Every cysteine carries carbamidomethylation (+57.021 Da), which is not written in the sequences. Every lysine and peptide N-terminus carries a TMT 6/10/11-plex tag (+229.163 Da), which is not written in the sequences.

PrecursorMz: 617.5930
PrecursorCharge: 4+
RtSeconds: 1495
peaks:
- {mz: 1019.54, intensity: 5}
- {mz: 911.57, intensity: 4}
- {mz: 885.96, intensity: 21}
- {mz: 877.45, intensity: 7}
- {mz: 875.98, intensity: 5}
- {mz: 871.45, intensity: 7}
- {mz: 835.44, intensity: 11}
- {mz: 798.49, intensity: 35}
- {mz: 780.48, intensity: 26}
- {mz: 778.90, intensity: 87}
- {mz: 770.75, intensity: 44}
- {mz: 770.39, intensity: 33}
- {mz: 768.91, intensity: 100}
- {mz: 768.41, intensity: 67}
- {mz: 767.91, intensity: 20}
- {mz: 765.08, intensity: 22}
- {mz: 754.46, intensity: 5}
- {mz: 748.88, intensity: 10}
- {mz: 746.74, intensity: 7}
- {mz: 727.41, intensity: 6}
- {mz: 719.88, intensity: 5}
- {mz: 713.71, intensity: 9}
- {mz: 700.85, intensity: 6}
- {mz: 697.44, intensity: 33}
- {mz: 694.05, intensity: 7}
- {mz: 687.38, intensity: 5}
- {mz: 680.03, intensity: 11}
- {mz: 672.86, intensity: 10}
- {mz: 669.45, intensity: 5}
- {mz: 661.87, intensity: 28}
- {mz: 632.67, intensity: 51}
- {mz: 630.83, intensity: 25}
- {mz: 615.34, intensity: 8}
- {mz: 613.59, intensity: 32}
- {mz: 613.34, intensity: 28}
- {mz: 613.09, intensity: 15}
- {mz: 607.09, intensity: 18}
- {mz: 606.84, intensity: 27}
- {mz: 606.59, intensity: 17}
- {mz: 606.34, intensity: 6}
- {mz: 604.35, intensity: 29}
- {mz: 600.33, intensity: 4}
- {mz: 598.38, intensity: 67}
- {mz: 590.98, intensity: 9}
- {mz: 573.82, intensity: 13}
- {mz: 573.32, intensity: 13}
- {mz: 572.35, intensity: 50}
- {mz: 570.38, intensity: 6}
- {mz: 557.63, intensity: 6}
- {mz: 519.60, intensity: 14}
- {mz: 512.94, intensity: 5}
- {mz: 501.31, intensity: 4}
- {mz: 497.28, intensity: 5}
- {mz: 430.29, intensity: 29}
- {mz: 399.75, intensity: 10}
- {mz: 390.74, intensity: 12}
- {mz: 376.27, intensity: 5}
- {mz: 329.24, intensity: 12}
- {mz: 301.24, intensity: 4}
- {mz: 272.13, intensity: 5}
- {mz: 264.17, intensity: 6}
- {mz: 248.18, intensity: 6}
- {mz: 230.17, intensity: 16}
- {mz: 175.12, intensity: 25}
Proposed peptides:
1) VTPAVTIPDDKYDALVNR and a sodium ion in place of a proton (+21.982 Da), position not fixed by the fragments - fairly confident
Precursor neutral mass: 2466.343 Da
Explained peaks:
- y1, 175.12
- cleaved tag, 230.17
- y2-NH3, 272.13
- a1, 301.24
- b1, 329.24
- b2, 430.29
- y4, 501.31
- y11+++, 519.60
- a4, 570.38
- y5, 572.35
- y13+++, 590.98
- b4, 598.38
- y8++, 604.35
- precursor-H2O++++, 613.09
- precursor-NH3++++, 613.34
- precursor-NH3++++ iso1, 613.59
- y9++, 661.87
- a5, 669.45
- y16+++, 680.03
- y6, 687.38
- b5, 697.44
- y17+++, 713.71
- y11-NH3++, 770.39
- y11++, 778.90
- b6-H2O, 780.48
- b6, 798.49
- y12++, 835.44
- y13-NH3++, 877.45
- y13++, 885.96
- b7, 911.57
- y16++, 1019.54

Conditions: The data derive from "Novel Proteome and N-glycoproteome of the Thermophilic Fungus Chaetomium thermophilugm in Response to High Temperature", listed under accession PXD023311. Species of origin: Thermochaetoides thermophila. Conditions of this sample: strain: CGMCC 3.17990; material: mycelium; medium: CCM medium; time: 3 days growth; temperature: 30, 50 and 55 °C mixed in one TMT set; fraction: 7. Digestion enzyme: trypsin. Fragmentation by HCD; spectra measured on Q Exactive Plus.